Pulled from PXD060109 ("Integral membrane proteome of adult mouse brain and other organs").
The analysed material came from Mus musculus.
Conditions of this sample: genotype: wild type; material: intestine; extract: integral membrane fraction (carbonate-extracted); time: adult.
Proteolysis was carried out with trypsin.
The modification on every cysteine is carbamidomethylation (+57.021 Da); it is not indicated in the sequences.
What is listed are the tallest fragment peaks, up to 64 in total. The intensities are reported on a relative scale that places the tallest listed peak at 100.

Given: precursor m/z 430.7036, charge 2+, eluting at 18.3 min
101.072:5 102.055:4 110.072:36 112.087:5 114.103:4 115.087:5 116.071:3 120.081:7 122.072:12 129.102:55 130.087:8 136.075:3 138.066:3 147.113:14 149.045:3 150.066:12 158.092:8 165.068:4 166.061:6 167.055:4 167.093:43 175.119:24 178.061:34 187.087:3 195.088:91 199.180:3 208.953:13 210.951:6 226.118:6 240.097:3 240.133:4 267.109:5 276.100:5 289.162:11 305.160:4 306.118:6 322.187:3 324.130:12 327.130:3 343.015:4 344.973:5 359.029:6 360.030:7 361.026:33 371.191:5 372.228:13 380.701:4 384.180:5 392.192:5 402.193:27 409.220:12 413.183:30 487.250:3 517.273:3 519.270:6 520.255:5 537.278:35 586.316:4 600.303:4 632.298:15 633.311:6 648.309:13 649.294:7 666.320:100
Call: GHEQSFR - 99%
Measured neutral mass: 859.393 Da; Residues whose order the peaks leave open: none
Fragment assignments:
* 175.119 = y_1
* 322.187 = y_2
* 409.220 = y_3
* 537.278 = y_4
* 666.320 = y_5
* 402.193 = y_6 2+
* 195.088 = b_2
* 324.130 = b_3
* 158.092 = y_1-NH3
* 305.160 = y_2-NH3
* 392.192 = y_3-NH3
* 519.270 = y_4-H2O
* 520.255 = y_4-NH3
* 648.309 = y_5-H2O
* 649.294 = y_5-NH3
* 306.118 = b_3-H2O
* 167.093 = a_2
* 267.109 = HE internal
* 101.072 = Imm-Q
* 102.055 = Imm-E
* 110.072 = Imm-H
* 112.087 = Imm-R-NH3
* 120.081 = Imm-F